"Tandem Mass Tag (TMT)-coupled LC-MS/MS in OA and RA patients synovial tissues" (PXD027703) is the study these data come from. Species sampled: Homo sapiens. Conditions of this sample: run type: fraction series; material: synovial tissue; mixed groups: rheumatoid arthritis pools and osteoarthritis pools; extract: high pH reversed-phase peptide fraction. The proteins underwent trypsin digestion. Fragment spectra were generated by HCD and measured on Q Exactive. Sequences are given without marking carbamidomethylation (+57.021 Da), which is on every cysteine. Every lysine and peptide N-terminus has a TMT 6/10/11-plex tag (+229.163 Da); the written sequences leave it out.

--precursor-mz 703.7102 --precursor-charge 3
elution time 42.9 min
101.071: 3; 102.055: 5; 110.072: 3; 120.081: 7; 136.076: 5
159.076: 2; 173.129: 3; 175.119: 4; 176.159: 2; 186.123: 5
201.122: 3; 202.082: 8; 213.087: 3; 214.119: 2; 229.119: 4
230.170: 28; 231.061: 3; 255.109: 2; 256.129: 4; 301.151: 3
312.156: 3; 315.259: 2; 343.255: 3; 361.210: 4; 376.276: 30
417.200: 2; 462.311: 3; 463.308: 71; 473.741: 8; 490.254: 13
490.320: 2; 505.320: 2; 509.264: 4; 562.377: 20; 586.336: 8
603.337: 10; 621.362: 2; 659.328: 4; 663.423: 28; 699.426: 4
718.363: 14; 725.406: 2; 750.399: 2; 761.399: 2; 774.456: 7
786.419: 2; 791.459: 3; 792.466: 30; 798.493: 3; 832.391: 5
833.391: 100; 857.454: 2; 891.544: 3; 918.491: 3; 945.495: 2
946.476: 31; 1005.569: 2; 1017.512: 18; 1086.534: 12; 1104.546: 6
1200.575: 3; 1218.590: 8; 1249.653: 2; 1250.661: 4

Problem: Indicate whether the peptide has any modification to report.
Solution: Negative.

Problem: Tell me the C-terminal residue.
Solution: K = lysine.

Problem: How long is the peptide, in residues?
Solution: Its length is 15 residues.

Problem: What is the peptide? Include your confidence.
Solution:
  MEIDDLASNVETVSK - 0.99

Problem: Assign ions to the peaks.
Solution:
* 833.391 = b5
* 463.308 = y2
* 946.476 = b6
* 792.466 = y5
* 376.276 = y1
* 230.170 = tag ion
* 663.423 = y4
* 562.377 = y3
* 1017.512 = b7
* 718.363 = b4
* 490.254 = b2
* 1086.534 = b8-H2O
* 603.337 = b3
* 202.082 = internal SN
* 1218.590 = b9
* 774.456 = y5-H2O
* 1104.546 = b8
* 186.123 = internal NV-CO
* 102.055 = Imm-E
* 361.210 = b1
* 229.119 = internal ID
* 201.122 = internal TV
* 231.061 = internal DD
* 173.129 = internal TV-CO
* 1200.575 = b9-H2O
* 301.151 = internal SNV
* 417.200 = internal ETVS
* 214.119 = internal NV
* 159.076 = internal AS
* 1005.569 = y7

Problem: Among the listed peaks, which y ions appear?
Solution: y1, y2, y3, y4, y5 and y7.

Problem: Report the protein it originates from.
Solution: Myosin-2 (MYH2, Q9UKX2), residues 1232 to 1246.

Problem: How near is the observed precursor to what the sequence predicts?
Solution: We calculate m/z 703.7098, so the error is +0.5 ppm.